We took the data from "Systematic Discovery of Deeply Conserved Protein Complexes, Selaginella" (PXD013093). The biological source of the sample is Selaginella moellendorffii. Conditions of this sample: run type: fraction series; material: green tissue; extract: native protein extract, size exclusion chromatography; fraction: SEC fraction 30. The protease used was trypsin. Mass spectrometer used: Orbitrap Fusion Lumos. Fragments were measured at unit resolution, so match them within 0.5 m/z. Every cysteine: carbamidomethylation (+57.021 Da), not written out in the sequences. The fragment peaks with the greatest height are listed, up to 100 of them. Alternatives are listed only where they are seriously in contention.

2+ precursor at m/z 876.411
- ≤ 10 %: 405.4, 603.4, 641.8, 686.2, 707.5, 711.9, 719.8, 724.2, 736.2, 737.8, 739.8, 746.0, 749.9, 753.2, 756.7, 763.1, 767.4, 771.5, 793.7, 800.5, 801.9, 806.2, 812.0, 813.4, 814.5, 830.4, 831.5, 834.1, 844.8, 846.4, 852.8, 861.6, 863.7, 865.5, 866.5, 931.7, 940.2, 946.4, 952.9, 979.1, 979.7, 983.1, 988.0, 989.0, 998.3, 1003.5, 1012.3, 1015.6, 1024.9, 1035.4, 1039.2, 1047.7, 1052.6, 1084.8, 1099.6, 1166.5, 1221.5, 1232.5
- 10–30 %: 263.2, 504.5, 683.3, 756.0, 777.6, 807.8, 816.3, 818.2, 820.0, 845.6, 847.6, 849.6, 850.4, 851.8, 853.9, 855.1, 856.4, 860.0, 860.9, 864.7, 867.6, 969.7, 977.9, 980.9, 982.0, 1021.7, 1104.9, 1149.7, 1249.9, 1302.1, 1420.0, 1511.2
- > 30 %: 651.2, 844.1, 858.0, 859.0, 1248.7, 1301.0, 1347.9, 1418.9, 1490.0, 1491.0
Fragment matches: 263.2 y2+, 405.4 y4+, 504.5 y5+, 603.4 y6+, 844.8 y8+, 867.6 parent-H2O++, 931.7 y9+, 1021.7 b9+, 1149.7 b10+, 1248.7 b11+, 1249.9 b11+ 13C, 1347.9 b12+, 1418.9 b13+, 1420.0 b13+ 13C, 1490.0 b14+, 1491.0 b14+ 13C
First choice: FEDDKEGSLQVVAAPM[Oxidation]
Match confidence: 0.99
Modifications: oxidation on M16; Formula: C75H118N18O28S; Calculated monoisotopic mass: 1750.8084 Da; Bond coverage: 8 of 15; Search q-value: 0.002; Observed mass: 1750.807 Da